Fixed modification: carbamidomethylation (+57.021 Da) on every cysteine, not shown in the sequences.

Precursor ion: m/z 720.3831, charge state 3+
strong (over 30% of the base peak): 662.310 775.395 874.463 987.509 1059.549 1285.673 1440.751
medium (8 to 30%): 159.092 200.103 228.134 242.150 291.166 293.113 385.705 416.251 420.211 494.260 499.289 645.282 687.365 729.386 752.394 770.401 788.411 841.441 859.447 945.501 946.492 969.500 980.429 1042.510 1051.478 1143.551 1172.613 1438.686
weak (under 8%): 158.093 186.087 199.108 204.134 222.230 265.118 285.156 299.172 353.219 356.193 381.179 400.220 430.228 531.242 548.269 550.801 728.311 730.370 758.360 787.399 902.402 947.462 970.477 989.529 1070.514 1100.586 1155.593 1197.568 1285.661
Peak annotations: {"y(2) +GK": 204.13, "y(3) +S": 291.17, "y(4) +E": 420.21, "y(5) +Q": 548.27, "y(6) +N": 662.31, "y(7) +I": 775.40, "y(8) +V": 874.46, "y(9) +A": 945.50, "y(10) +N": 1059.55, "y(11) +I": 1172.61, "y(15) 2+": 787.40, "b(4)": 400.22, "b(5) +V": 499.29, "b(7) +ST": 687.37, "b(8) +T": 788.41, "b(9) +A": 859.45, "b(9) 2+": 430.23, "b(10) +Q": 987.51, "b(10) 2+": 494.26, "b(11) +I": 1100.59, "b(11) 2+": 550.80, "b(13) +NA": 1285.67, "y(5)-NH3": 531.24, "y(6)-NH3": 645.28, "y(7)-NH3": 758.36, "y(10)-NH3": 1042.51, "y(11)-NH3": 1155.59, "b(8)-H2O": 770.40, "b(8)-H2O 2+": 385.71, "b(9)-H2O": 841.44, "b(10)-H2O": 969.50, "b(10)-NH3": 970.48, "int NA-CO": 158.09, "int NA": 186.09, "int AQ": 200.10, "int IN": 228.13, "int QI": 242.15, "int NAV": 285.16, "int INA": 299.17, "int QIN": 356.19}
Best hit: KGDVVSTTAQINAVINQESGK
How sure: 99%
Protein match: Fatty acid synthase subunit beta (SMACR_00840, A0A8S8ZKQ6) | Position in protein: 1392-1412 | Protein's organism: Sordaria macrospora

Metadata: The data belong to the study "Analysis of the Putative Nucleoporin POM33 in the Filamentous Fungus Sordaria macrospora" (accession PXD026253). The sample under study is from Sordaria macrospora. Mycelium grown 3 d in liquid BMM; anti-TagRFP-T immunoprecipitation on Protein G Dynabeads; SDS-PAGE, lanes cut into 4 pieces, tryptic in-gel digestion, C18 StageTips; nanoLC C18 94 min gradient, Q Exactive HF, top10 HCD DDA; MaxQuant LFQ. Recorded for this sample: material: mycelium; medium: biomalt maize medium (BMM), liquid; time: 3 days growth; extract: anti-TagRFP-T pulldown, in-gel tryptic digest. The digestion used trypsin. MS used: Q Exactive HF. Fragments with a clear isotope pattern were recalculated as singly charged ions.